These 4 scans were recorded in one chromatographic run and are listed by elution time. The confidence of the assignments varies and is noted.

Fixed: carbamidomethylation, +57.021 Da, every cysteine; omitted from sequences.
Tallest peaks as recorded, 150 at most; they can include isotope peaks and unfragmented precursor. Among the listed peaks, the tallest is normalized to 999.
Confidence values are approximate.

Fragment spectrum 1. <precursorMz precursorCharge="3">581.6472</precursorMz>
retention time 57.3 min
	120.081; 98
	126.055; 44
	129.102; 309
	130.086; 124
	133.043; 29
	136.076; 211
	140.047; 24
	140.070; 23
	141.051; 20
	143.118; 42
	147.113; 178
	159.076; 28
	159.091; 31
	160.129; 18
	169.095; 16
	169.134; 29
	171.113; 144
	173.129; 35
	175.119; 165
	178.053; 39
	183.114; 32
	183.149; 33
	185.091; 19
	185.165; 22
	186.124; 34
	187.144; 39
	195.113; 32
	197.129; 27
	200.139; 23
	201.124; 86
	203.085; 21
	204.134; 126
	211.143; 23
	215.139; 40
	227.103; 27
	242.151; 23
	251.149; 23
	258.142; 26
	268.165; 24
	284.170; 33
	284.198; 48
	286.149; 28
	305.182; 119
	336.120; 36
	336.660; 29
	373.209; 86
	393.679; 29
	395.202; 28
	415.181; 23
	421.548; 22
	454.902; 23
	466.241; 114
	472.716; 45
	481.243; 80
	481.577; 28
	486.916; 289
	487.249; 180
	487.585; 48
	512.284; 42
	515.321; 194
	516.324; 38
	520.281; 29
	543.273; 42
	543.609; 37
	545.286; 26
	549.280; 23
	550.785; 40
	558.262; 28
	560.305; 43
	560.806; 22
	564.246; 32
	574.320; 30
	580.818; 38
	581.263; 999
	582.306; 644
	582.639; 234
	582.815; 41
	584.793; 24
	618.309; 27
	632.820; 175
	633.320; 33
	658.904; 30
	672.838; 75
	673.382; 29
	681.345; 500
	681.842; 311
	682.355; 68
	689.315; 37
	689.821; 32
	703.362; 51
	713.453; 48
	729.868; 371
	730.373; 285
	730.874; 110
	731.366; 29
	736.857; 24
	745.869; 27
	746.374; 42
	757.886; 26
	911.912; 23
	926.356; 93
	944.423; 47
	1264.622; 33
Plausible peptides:
1. LGLPPPEHNNSAPLTGK as its M+1 isotope 99%
Modified residues: none | Chemical formula: C77H124N22O24 | Calculated mass: 1740.9159 Da | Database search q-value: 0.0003 | Protein match: Serine/threonine protein phosphatase 2A regulatory subunit (NEMVEDRAFT_v1g159439, A7RJB0) | Location: 489-505 | Neutral mass: 1741.920 Da (M+1 peak)
Ions assigned: {"681.345": "y13^2", "729.868": "y14^2", "681.842": "y13^2 M+1", "129.102": "y1-H2O", "486.916": "y14^3", "730.373": "y14^2 M+1", "515.321": "y5", "487.249": "y14^3 M+1", "147.113": "y1", "632.820": "y12^2", "171.113": "b2", "204.134": "y2", "130.086": "y1-NH3", "305.182": "y3", "730.874": "y14^2 M+2", "201.124": "y4-NH3^2", "672.838": "y13-NH3^2", "487.585": "y14^3 M+2", "284.198": "b3", "143.118": "a2", "215.139": "int LT", "187.144": "int LT-CO", "516.324": "y5 M+1", "186.124": "y2-H2O", "1264.622": "y12", "183.149": "int LP-CO", "633.320": "y12^2 M+1", "195.113": "int PP", "673.382": "y7", "159.076": "int SA", "227.103": "int PE", "197.129": "int LT-H2O", "268.165": "int GLP", "211.143": "int LP", "169.095": "int AP"}

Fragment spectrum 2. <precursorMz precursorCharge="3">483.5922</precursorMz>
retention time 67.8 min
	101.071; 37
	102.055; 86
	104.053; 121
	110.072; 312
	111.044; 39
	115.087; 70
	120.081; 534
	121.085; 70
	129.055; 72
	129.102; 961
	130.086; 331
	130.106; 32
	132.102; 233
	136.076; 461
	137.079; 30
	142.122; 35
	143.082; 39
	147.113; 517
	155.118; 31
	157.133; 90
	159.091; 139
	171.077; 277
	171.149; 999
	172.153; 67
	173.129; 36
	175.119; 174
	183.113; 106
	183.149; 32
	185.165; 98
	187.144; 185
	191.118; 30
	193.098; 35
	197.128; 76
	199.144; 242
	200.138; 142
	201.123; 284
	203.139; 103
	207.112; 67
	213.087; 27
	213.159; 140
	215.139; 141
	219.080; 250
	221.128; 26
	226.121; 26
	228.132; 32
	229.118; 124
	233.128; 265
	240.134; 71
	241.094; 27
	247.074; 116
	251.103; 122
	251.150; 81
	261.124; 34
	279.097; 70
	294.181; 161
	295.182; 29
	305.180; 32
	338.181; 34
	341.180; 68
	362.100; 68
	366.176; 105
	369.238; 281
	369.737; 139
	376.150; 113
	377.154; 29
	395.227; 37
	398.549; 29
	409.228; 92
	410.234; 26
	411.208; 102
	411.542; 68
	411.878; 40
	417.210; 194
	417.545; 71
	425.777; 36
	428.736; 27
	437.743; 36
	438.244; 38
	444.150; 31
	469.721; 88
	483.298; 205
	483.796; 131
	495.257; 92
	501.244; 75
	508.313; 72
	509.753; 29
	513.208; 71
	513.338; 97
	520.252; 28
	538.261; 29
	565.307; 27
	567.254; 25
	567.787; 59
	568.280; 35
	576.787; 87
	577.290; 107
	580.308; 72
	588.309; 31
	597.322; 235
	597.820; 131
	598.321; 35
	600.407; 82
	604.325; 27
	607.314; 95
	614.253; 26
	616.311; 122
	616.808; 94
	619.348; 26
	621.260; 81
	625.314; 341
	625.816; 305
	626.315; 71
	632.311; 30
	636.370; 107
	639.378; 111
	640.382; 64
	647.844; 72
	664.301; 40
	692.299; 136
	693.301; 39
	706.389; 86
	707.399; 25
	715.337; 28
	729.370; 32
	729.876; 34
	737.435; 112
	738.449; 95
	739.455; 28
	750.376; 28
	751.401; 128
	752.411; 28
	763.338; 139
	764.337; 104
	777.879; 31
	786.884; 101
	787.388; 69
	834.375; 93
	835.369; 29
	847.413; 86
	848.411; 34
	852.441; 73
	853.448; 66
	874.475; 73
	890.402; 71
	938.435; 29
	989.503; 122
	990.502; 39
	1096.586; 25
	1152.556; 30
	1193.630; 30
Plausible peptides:
1. VVPYDHTQLTFK as its M+1 isotope 99%
Modified residues: none | Chemical formula: C68H102N16O19 | Calculated mass: 1446.7507 Da | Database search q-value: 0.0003 | Protein match: Crk-like protein (NEMVEDRAFT_v1g233027, A7SCW1) | Location: 217-228 | Neutral mass: 1447.755 Da (M+1 peak)
Ions assigned: {"171.149": "a2", "129.102": "y1-H2O", "120.081": "imm(F)", "147.113": "y1", "136.076": "imm(Y)", "625.314": "y10^2", "130.086": "y1-NH3", "110.072": "imm(H)", "625.816": "y10^2 M+1", "199.144": "b2", "417.210": "y10^3", "294.181": "y2", "989.503": "y8", "616.311": "y10-H2O^2", "376.150": "int PYD", "577.290": "y9^2 M+1", "636.370": "y5", "616.808": "y10-H2O^2 M+1", "495.257": "y8^2", "576.787": "y9^2", "874.475": "y7", "508.313": "y4", "417.545": "y10^3 M+1", "626.315": "y10^2 M+2", "513.208": "int PYDH", "121.085": "imm(F) M+1", "172.153": "a2 M+1", "567.787": "y9-H2O^2", "990.502": "y8 M+1", "438.244": "y7^2 M+1", "101.071": "imm(Q)", "395.227": "y3", "437.743": "y7^2", "568.280": "y9-NH3^2", "130.106": "y1-H2O M+1", "137.079": "imm(Y) M+1", "377.154": "int PYD M+1", "295.182": "y2 M+1", "428.736": "y7-H2O^2", "614.253": "int PYDHT", "619.348": "y5-NH3"}

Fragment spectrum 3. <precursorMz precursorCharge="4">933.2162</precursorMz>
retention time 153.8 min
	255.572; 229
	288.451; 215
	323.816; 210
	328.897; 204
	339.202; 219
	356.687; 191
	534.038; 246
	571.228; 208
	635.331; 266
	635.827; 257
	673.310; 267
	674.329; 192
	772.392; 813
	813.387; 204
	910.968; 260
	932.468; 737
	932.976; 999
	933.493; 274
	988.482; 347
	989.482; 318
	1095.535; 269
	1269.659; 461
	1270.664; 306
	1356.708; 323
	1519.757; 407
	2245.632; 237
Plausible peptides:
1. NVESSGVVPQISLVMGPCAGGAVYSPAITDFTFMVK as its M+1 isotope 60%
Neutral mass: 3728.836 Da (M+1 peak)
Ions assigned: {"772.392": "b8", "1269.659": "y11", "1519.757": "y13", "988.482": "y8", "1356.708": "y12", "989.482": "y8 M+1", "1270.664": "y11 M+1", "673.310": "b7", "635.331": "y11^2", "635.827": "y11^2 M+1", "339.202": "int PQI"}

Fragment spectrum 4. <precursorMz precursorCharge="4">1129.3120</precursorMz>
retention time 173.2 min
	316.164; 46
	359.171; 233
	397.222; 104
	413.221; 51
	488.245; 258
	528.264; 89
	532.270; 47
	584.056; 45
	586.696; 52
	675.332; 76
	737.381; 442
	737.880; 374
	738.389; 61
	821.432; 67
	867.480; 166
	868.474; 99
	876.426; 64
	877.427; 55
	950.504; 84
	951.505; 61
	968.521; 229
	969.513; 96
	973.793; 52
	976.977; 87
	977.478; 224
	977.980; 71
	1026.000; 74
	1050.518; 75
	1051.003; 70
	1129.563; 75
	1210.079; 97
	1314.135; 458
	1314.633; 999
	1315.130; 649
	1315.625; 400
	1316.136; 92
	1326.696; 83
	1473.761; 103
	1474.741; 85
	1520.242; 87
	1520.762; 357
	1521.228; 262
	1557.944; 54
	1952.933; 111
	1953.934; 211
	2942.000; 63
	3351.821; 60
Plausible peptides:
1. VPLGVCAGITPFNFPAMIPLWMFPMAMVCGNTYVIKPSER as its M+2 isotope 50%
2. VPLGVCAGITPFNFPAMIPLWMFPMAMVCGN[Deamidated]TYVIKPSER as its M+1 isotope 10%
A deamidated peptide is hard to tell from a heavier isotope of the unmodified one.
Neutral mass: 4513.219 Da (M+2 peak)
Ions assigned, assuming the first: {"1314.633": "y22^2 M+1", "1315.130": "y22^2 M+2", "1314.135": "y22^2", "1315.625": "y22^2 M+3", "488.245": "y4", "359.171": "int PFN", "968.521": "b10", "977.478": "y17^2 M+1", "1953.934": "y17 M+1", "867.480": "b9", "1952.933": "y17", "397.222": "int PLW", "1473.761": "b14", "528.264": "int PLWM", "1520.242": "y26^2", "976.977": "y17^2", "950.504": "b10-H2O", "1326.696": "b13", "675.332": "int PLWMF", "1050.518": "y18^2", "977.980": "y17^2 M+2", "876.426": "y22^3", "951.505": "b10-H2O M+1", "413.221": "int PAMI", "316.164": "int FPA"}

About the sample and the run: Sample organism: Nematostella vectensis. Protein cleavage by trypsin. Setup: Q Exactive, HCD.